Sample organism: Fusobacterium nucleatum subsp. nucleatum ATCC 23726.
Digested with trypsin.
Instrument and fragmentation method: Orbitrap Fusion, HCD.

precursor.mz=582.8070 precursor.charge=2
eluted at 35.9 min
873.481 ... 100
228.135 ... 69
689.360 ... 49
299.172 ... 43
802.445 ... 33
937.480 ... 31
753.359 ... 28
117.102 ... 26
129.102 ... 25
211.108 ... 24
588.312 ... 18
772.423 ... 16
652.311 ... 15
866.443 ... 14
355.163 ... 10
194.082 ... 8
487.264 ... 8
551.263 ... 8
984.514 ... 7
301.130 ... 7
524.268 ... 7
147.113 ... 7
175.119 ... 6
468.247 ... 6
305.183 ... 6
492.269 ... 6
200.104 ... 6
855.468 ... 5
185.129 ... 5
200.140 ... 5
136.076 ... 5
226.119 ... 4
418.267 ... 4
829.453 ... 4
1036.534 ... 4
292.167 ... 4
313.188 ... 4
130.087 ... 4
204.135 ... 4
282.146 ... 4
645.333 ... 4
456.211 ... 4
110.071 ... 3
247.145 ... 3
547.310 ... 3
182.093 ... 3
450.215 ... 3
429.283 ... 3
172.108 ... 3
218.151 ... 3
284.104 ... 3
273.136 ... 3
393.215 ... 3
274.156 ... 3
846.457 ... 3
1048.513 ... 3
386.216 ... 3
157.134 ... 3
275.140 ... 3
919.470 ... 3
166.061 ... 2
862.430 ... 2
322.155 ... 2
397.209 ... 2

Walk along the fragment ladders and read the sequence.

The precursor ion (m/z 582.8070, charge 2+) has a neutral mass of 1163.599 Da.

The y series is read from the C-terminus and starts from water plus a proton (19.018):
y1 175.119: +156.101 = R
y2 322.155: +147.036 = M(+15.99)
y3 450.215: +128.060 = Q
y4 551.263: +101.048 = T
y5 652.311: +101.048 = T
y6 753.359: +101.048 = T
y7 866.443: +113.084 = L/I
y8 937.480: +71.037 = A
The whole peptide (MH+) lies 227.13 above the last y ion, matching a gap consistent with A + R, or L/I + N, or Q + V

b ladder as read from the N-terminus, with a proton (1.007) as the base:
b2 228.135: +227.128 = a gap consistent with A + R, or L/I + N, or Q + V
b3 299.172: +71.037 = A

Reading, N- to C-terminus: [227.128 Da]ALTTTQM[Oxidation]R (unresolved stretches are given as masses). Read L as L or I.

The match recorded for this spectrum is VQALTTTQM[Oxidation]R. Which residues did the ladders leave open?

Gap 227.128 -> VQ (227.127)
Its calculated mass is 1163.597 Da, and the precursor gives 1163.599.

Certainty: firm
Fragment annotation:
ion	m/z
y1	175.119
a2	200.140
b2-17	211.108
b2	228.135
b3-17	282.146
b3	299.172
internal QAL	313.188
y2	322.155
y3-64	386.216
y3	450.215
y4-64	487.264
y9-18^2	524.268
y4	551.263
y5-64	588.312
y5	652.311
y6-64	689.360
y6	753.359
y7-64	802.445
y7	866.443
y8-64	873.481
y8-18	919.470
y8	937.480
y9-17	1048.513